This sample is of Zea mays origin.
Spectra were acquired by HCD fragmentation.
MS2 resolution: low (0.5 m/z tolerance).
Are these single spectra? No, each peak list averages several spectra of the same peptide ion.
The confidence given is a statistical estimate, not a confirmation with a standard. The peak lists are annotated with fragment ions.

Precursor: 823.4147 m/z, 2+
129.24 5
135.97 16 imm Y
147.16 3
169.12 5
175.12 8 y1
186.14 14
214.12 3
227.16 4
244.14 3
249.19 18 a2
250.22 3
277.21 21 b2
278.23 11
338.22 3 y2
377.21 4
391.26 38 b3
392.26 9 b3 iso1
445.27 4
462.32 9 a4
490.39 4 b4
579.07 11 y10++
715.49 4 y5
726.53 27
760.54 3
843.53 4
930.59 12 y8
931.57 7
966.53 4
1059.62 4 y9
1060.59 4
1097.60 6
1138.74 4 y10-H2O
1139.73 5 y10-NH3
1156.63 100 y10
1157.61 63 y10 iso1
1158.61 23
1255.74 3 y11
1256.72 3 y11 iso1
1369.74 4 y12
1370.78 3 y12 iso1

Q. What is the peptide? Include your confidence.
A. LYNVPESGALTYYR [99%]

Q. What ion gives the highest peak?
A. At m/z 1156.63: y10, corresponding to the last 10 residues (PESGALTYYR), charge 1+.